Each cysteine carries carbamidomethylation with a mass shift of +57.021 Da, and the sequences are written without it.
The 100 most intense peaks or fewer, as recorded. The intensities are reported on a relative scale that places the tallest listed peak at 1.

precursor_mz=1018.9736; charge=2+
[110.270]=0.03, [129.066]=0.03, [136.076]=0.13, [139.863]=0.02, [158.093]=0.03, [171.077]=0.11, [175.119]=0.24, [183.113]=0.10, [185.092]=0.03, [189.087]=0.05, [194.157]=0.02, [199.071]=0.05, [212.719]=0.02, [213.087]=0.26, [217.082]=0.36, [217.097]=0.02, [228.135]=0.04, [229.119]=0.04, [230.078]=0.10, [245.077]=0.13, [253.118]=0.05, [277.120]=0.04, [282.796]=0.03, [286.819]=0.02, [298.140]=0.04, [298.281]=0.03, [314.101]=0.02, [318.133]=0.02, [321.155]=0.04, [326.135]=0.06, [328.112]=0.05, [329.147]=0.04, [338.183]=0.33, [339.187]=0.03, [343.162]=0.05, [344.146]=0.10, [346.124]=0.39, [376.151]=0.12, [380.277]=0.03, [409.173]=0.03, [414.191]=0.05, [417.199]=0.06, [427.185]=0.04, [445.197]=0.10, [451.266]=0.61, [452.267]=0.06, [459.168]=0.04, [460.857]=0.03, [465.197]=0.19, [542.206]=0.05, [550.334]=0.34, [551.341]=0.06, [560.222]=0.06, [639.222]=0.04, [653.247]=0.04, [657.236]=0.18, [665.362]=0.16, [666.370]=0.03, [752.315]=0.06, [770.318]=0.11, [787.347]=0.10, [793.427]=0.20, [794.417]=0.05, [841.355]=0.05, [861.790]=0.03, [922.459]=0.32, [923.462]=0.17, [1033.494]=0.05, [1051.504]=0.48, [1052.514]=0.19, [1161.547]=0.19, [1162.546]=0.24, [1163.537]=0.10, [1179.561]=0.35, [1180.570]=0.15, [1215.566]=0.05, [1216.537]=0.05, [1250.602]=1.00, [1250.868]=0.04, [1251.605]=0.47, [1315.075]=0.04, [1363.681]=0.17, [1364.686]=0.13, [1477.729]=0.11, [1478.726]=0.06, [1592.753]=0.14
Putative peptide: TDEVDNLAQQ[+0.9840]EQDVLYR
ID confidence: 0.98
Not ruled out: none close
Chemical formula: C85H133N23O35 | Mass error: -0.4 ppm | Bond coverage: 15 of 16 | Protein match: E3 ubiquitin-protein ligase Jade-2 (JADE2, Q9NQC1) | Protein positions: 448-464 | Organism: Homo sapiens
Fragment annotation:
mz,ion
1250.602,y10
451.266,y3
1051.504,y8
1251.605,y10 iso1
346.124,b3
217.082,b2
1179.561,y9
550.334,y4
338.183,y2
922.459,y7
175.119,y1
1162.546,y9-NH3
793.427,y6
1052.514,y8 iso1
1161.547,y9-H2O
657.236,b6-NH3
923.462,y7 iso1
1363.681,y11
665.362,y5
1180.570,y9 iso1
1592.753,y13
245.077,internal DE
1364.686,y11 iso1
136.076,immonium Y
1477.729,y12
770.318,b7-NH3
787.347,b7
344.146,internal DEV
230.078,internal DN
445.197,b4
1478.726,y12 iso1
326.135,internal DEV-H2O
551.341,y4 iso1
417.199,a4
452.267,y3 iso1
560.222,b5
189.087,a2
1033.494,y8-H2O
542.206,b5-H2O
343.162,internal DNL
841.355,b8-NH3
199.071,b2-H2O
328.112,b3-H2O
329.147,internal VDN
321.155,y2-NH3
229.119,internal EV
459.168,internal DEVD
427.185,b4-H2O
228.135,internal NL
666.370,y5 iso1
339.187,y2 iso1
158.093,y1-NH3
318.133,a3

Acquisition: The sample comes from Homo sapiens. The digestion used trypsin. Method used for fragmentation: HCD.